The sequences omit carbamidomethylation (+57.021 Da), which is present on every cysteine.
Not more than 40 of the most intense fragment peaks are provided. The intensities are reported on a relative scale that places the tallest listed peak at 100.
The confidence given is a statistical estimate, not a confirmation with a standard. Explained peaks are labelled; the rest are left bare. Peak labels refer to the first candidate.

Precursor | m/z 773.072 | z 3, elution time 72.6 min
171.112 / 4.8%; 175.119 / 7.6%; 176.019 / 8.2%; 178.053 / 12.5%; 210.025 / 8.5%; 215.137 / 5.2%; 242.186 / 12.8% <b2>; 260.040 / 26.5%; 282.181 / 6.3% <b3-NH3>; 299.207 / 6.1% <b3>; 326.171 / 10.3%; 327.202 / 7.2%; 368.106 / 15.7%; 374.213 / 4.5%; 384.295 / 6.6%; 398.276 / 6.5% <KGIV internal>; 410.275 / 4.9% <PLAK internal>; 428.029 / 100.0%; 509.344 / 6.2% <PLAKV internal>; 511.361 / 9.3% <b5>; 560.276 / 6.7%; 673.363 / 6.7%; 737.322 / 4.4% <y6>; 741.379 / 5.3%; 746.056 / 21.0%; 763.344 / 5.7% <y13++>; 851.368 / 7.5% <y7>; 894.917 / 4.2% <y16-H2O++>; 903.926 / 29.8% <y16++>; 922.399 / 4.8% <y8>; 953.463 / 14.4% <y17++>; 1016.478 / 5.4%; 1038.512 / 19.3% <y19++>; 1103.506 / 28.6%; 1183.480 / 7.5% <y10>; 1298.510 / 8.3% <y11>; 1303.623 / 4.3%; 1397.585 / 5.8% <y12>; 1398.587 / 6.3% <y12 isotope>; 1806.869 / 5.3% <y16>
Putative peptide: LKGIVPLAKVDCTANTNTCNK
Chance of being right: 99%
Mods: only the fixed ones
Intensity explained: 37%
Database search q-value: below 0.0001
Measured neutral mass: 2316.194 Da
Order not fixed by the main ion series: L1-K2, P6-A8, C12-T13, T16-K21

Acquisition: Species in the dataset: Homo sapiens and Mus musculus. Digested with trypsin. Note that the instrument was Q Exactive.